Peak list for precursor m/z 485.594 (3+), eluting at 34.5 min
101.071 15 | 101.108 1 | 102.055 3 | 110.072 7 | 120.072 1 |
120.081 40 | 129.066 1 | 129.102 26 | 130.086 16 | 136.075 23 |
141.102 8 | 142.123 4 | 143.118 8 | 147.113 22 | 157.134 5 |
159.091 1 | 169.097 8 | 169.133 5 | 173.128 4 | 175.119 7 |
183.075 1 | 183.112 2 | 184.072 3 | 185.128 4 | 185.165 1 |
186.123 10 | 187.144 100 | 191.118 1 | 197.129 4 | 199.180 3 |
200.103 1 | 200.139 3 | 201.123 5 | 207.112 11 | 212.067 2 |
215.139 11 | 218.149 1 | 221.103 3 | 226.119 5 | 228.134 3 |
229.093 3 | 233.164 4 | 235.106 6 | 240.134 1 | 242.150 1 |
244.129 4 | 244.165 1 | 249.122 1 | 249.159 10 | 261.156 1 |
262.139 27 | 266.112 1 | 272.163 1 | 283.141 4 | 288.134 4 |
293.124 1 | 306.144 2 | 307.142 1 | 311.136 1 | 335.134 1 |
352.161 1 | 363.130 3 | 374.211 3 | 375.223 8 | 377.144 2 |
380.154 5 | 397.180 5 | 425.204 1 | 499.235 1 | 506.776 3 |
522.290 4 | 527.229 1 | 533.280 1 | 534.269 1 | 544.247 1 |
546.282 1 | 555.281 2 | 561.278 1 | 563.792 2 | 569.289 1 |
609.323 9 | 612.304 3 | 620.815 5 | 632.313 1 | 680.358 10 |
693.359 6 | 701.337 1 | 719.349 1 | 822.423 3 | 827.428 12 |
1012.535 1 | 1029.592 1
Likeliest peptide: TLNNK[Carbamidomethyl]FASFIDK
Match probability: 0.90
Chemical formula: C66H103N17O20 | Monoisotopic mass: 1453.7565 Da | Neutral mass: 1453.760 Da | Order taken from the database: T1-L2
Identified fragments: 101.108 = immonium K, 120.081 = immonium F, 129.102 = y1-H2O+, 130.086 = y1-NH3+, 147.113 = y1+, 187.144 = a2+, 197.129 = b2-H2O+, 200.139 = internal-LN-CO, 207.112 = internal-SF-CO, 215.139 = b2+, 228.134 = internal-LN, 229.093 = internal-NN, 235.106 = internal-SF, 244.129 = y2-H2O+, 262.139 = y2+, 288.134 = internal-FAS-H2O, 306.144 = internal-FAS, 375.223 = y3+, 506.776 = y8++, 522.290 = y4+, 555.281 = y9-NH3++, 561.278 = internal-NNK[Carbamidomethyl]F, 563.792 = y9++, 609.323 = y5+, 612.304 = y10-NH3++, 620.815 = y10++, 680.358 = y6+, 827.428 = y7+, 1012.535 = y8+

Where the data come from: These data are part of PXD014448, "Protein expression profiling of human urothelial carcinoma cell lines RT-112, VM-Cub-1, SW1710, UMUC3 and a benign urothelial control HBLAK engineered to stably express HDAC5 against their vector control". Origin (species): Homo sapiens. Experimental condition: strain: HBLAK; material: cultured cells; genotype: empty vector control; health: benign urothelial; medium: CnT-Prime epithelial culture medium. The peptides come from proteins digested with trypsin. Run on Q Exactive, fragmented with HCD.